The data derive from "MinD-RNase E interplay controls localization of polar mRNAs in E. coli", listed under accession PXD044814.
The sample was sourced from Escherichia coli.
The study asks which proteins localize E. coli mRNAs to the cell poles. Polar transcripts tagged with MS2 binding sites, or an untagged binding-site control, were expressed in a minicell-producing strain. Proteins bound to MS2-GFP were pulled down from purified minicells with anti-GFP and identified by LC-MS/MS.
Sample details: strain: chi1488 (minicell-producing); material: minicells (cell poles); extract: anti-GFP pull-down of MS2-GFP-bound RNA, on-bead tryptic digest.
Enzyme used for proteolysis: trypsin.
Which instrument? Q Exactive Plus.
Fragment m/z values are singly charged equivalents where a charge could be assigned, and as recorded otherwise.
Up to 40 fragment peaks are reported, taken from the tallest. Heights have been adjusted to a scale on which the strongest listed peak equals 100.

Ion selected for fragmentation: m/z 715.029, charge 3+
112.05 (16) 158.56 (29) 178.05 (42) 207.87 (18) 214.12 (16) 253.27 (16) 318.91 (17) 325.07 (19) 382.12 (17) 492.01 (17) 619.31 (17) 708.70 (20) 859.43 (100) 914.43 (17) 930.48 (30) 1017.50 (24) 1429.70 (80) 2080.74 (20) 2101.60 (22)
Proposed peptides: {"VNPGGSVSDTVISAGGGQSLQGR": "60%"}
Neutral mass: 2142.065 Da
Labelled peaks:
112.05 (16)(?) 158.56 (29)(?) 178.05 (42)(?) 207.87 (18)(?) 214.12 (16)(b2+) 253.27 (16)(?) 318.91 (17)(?) 325.07 (19)(?) 382.12 (17)(?) 492.01 (17)(?) 619.31 (17)(?) 708.70 (20)(?) 859.43 (100)(y9+) 914.43 (17)(b10+) 930.48 (30)(y10+) 1017.50 (24)(y11+) 1429.70 (80)(?) 2080.74 (20)(?) 2101.60 (22)(?)